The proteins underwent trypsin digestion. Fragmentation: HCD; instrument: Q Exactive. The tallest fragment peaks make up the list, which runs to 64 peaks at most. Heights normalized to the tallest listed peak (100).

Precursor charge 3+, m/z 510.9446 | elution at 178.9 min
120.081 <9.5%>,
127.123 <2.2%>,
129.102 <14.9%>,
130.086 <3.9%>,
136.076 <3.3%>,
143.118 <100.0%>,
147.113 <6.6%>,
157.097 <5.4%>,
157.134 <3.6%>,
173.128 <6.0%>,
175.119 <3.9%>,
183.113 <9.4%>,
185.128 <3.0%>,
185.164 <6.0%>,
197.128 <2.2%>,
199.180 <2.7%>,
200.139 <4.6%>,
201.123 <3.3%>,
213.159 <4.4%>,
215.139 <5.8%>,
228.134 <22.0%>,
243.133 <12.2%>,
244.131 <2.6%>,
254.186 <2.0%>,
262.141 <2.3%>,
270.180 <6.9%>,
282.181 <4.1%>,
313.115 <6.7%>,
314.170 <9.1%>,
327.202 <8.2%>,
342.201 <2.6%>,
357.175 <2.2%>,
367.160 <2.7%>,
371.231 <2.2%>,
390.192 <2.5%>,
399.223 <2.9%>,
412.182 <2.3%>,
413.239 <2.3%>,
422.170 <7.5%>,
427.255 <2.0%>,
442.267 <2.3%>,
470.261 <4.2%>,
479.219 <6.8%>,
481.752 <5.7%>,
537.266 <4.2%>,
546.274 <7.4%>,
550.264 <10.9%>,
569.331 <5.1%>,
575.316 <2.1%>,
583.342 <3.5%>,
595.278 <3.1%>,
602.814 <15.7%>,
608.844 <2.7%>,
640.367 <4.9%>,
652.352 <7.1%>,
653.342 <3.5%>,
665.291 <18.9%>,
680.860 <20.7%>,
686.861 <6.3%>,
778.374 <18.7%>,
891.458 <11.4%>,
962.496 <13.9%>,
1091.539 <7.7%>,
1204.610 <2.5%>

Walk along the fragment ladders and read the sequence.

The precursor ion (m/z 510.9446, charge 3+) has a neutral mass of 1529.812 Da.

y fragments, read from the C-terminus, starting with one water and one proton (19.018):
y1 147.113: +128.095 = K
y2 262.141: +115.028 = D
y3 422.170: +160.029 = C(+57.02)
y4 550.264: +128.094 = K
y5 665.291: +115.027 = D
y6 778.374: +113.083 = L/I
y7 891.458: +113.084 = L/I
y8 962.496: +71.038 = A
y9 1091.539: +129.043 = E
Gap from the last y ion to MH+: 439.28 = a stretch of undetermined residues

Stepping through the b ions from the N-terminus, beginning from a proton (1.007):
b2 228.134: +227.127 = a gap that could be A + R, or L/I + N, or Q + V
b3 327.202: +99.068 = V
b5 569.331: +242.129 = a gap that could be E + L/I, or K + N
b6 640.367: +71.036 = A

The complement of y 1091.539 lies 113.09 from b 327.202: L/I

What the steps support is [gap 227.127]VLEALLDKC[Carbamidomethyl]DK; they leave the rest open. Leu and Ile weigh the same, so both are written L.

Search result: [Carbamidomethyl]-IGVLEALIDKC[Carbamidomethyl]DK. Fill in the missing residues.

[Carbamidomethyl]-IG accounts for the 227.127 gap (calc. 227.127).
Total: 1529.812 Da calculated, 1529.812 Da from the precursor.

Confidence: good, 85%
Ion assignments: {"y1": 147.11, "y2": 262.14, "y3": 422.17, "y4": 550.26, "y5": 665.29, "y6": 778.37, "y7": 891.46, "y8": 962.50, "y8 2+": 481.75, "y9": 1091.54, "y9 2+": 546.27, "y10 2+": 602.81, "y11 2+": 652.35, "y12 2+": 680.86, "b2": 228.13, "b3": 327.20, "b5": 569.33, "b6": 640.37, "y1-H2O": 129.10, "y1-NH3": 130.09, "y2-H2O": 244.13, "y9-H2O 2+": 537.27, "a1": 143.12, "a2": 200.14, "internal GV": 157.10, "internal AL-CO": 157.13, "internal AL": 185.13, "internal VL-CO": 185.16, "internal VL": 213.16, "internal LE-CO": 215.14, "internal LE": 243.13, "internal GVL": 270.18, "internal LEA": 314.17, "internal VLE": 342.20, "internal GVLE": 399.22, "internal VLEA": 413.24, "internal LEAL": 427.26}